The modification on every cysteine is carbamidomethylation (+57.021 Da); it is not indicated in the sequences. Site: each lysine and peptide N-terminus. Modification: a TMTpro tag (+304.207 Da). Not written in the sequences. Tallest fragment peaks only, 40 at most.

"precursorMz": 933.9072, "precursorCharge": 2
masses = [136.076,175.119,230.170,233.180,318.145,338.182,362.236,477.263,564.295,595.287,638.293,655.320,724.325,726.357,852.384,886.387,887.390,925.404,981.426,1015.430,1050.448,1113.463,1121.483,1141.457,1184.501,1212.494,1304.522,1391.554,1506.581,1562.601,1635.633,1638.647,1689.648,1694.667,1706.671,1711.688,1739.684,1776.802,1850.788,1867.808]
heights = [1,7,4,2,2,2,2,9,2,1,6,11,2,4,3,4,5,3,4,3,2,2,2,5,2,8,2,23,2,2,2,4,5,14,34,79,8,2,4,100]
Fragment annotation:
655.320,y5
477.263,b2
1212.494,b8
175.119,y1
638.293,y5-NH3
1141.457,b7
981.426,b6
726.357,y6
886.387,y7
1015.430,y8
852.384,b5
724.325,b4
1113.463,a7
1184.501,a8
362.236,b1
564.295,b3
338.182,y2
136.076,imm Y
Candidate sequences: {"GDSCQECAPGYYR": 0.99}
PTMs: only the fixed ones | Formula: C71[13C]7H116N20[15N]2O27S2 | Calculated monoisotopic mass: 1865.7997 Da | Mass error: +0.1 ppm | Cleavages seen: 10 of 12 | From protein: Laminin subunit alpha-5 (LOC103055002, A0A9F2R8Z5) | Protein positions: 186-198 | Organism: Python bivittatus | Precursor neutral mass: 1865.800 Da | Order not fixed by the main ion series: P9-Y11

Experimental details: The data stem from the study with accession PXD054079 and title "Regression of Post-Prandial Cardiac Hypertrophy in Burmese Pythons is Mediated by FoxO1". The sample analysed here came from Python bivittatus. The sample: material: heart ventricle tissue; mixed: pooled feeding timepoints (TMT multiplex). The proteins had been digested by trypsin. What were the spectra measured on? Q Exactive HF-X. The software merged each recognised isotope cluster into one peak at charge 1.